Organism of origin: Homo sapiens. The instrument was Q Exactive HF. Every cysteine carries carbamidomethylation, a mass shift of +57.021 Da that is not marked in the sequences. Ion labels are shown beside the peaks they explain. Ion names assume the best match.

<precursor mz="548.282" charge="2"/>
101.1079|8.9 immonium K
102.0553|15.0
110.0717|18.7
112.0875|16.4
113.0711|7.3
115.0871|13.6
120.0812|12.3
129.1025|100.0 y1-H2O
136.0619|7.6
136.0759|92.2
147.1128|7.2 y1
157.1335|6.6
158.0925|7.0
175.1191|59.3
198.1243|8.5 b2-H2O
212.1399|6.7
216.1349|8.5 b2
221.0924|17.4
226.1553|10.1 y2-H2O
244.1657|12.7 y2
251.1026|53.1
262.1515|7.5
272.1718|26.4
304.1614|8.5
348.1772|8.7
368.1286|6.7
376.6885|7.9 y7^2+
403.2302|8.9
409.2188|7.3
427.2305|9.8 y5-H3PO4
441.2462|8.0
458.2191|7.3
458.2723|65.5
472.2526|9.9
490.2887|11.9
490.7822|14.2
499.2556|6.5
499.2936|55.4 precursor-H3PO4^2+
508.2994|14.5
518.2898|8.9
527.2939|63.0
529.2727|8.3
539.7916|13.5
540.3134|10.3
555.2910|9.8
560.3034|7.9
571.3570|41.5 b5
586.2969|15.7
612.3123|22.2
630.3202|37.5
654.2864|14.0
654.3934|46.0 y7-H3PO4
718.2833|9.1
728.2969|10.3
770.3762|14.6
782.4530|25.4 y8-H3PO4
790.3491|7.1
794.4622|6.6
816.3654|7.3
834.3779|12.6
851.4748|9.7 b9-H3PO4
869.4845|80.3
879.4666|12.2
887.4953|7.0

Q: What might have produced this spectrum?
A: SKQVKGS(ph)GPK
How sure: 95%
Close rivals: -

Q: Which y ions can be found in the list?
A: y1, y2 and y7.

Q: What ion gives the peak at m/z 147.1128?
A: m/z 147.1128 is assigned as y1, that is, the last residue (K), charge 1+.